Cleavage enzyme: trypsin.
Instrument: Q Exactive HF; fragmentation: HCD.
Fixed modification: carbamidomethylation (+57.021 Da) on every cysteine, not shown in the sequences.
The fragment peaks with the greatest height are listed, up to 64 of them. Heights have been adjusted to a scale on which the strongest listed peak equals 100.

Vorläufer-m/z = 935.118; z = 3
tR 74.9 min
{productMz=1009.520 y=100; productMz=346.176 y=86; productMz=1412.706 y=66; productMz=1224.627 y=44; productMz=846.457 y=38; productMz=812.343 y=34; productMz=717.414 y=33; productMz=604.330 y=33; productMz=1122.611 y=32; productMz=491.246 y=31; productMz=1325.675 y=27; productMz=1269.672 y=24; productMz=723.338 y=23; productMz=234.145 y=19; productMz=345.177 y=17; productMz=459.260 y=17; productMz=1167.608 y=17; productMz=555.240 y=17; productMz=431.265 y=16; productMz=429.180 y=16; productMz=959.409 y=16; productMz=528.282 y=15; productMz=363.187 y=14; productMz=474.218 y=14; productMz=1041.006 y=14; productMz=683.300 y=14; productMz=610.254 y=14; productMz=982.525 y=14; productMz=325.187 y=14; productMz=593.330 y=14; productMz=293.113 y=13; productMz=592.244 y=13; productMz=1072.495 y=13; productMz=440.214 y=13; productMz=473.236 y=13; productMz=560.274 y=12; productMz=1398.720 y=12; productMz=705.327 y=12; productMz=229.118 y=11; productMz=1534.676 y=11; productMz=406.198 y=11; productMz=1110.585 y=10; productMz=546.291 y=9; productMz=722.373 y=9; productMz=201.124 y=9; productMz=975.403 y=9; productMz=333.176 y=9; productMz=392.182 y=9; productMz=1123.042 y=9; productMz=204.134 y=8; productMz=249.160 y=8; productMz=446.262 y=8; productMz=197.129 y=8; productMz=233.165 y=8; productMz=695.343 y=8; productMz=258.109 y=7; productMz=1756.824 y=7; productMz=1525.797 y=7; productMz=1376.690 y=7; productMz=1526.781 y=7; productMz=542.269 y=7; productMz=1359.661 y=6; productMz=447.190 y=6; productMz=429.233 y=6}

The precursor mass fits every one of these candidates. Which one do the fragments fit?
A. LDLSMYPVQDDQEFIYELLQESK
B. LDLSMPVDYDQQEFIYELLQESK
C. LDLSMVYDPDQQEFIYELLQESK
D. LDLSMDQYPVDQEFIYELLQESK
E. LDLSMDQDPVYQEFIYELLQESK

A, i.e. LDLSMYPVQDDQEFIYELLQESK.

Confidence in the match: 99%
Marked peaks: 197.129: internal PV; 201.124: a2; 229.118: b2; 234.145: y2; 258.109: internal QE; 293.113: internal YE; 325.187: internal PVQ; 345.177: y3-H2O; 363.187: y3; 406.198: internal IYE; 429.233: b4; 440.214: internal PVQD; 447.190: internal DLSM; 473.236: y4-H2O; 474.218: y4-NH3; 491.246: y4; 542.269: b5-H2O; 555.240: internal PVQDD; 560.274: b5; 604.330: y5; 683.300: internal PVQDDQ; 695.343: a6; 705.327: b6-H2O; 717.414: y6; 723.338: b6; 846.457: y7; 1009.520: y8; 1041.006: y17^2; 1122.611: y9; 1269.672: y10; 1398.720: y11; 1526.781: y12; 1534.676: b13; 1756.824: y14